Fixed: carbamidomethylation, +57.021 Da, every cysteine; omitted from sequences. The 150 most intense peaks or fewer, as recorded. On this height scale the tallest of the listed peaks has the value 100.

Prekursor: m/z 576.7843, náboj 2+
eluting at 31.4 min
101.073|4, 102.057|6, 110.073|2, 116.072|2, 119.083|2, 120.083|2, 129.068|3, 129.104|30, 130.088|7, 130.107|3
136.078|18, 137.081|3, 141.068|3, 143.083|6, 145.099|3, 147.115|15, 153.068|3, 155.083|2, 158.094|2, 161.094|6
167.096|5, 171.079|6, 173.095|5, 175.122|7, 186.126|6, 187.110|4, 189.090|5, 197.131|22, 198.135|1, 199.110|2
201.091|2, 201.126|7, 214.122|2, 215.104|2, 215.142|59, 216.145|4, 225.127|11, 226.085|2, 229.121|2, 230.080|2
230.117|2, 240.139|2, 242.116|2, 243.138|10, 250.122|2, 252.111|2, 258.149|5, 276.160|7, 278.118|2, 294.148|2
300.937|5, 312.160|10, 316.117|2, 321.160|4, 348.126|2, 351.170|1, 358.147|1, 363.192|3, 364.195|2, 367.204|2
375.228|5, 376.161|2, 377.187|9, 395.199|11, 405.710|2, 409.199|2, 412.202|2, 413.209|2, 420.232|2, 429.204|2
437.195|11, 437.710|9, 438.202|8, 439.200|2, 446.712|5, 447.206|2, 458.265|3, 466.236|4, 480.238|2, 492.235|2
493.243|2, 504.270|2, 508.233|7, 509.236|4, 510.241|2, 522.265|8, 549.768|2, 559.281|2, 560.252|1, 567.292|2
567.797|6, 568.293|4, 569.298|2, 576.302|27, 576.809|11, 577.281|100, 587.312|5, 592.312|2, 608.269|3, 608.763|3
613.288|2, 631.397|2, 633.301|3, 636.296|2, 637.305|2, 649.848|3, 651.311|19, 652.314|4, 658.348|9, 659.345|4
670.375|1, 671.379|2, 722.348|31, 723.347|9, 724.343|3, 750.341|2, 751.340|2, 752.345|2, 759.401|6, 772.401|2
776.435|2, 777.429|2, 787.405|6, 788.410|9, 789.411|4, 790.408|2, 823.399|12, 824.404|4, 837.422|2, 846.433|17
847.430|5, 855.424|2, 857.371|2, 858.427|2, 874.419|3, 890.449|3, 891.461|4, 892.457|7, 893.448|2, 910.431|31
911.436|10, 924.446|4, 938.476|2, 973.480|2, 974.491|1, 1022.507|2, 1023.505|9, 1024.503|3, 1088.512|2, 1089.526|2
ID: ELSTAEM[Oxidation]VEK (0.99)
PTMs: oxidation on M7
Formula: C47H81N11O20S
Error: +13.9 ppm
Intensity explained: 46%
Taxon: Carnobacterium divergens
Fragment ions: 215.142 is a2, 722.348 is y6, 910.431 is y8, 129.104 is y1-18, 651.311 is y5, 846.433 is y8-64, 147.115 is y1, 823.399 is y7, 225.127 is b2-18, 243.138 is b2, 312.160 is b3-18, 911.436 is y8 iso1, 723.347 is y6 iso1, 658.348 is y6-64, 522.265 is y4, 276.160 is y2, 201.126 is int LS, 130.088 is y1-17, 759.401 is y7-64, 171.079 is int ST-18, 161.094 is int ST-28, 102.057 is a1, 173.095 is int TA, 446.712 is y8-18^2, 189.090 is int ST, 587.312 is y5-64, 258.149 is y2-18, 847.430 is y8-64 iso1, 375.228 is y3, 659.345 is y6-64 iso1, 824.404 is y7 iso1, 216.145 is a2 iso1, 652.314 is y5 iso1, 145.099 is int TA-28, 633.301 is y5-18, 724.343 is y6 iso2, 130.107 is y1-18 iso1, 458.265 is y4-64, 413.209 is b4-18, 447.206 is y8-17^2, 348.126 is int AEM[Oxidation], 201.091 is int AE, 229.121 is int VE, 155.083 is int TA-18, 412.202 is y7^2, 613.288 is b6-18, 376.161 is int EM[Oxidation]V, 358.147 is int EM[Oxidation]V-18

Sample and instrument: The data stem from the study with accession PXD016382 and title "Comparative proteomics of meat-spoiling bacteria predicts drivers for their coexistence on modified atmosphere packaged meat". Proteolysis: trypsin. How were the spectra acquired? On Q Exactive HF-X, using HCD.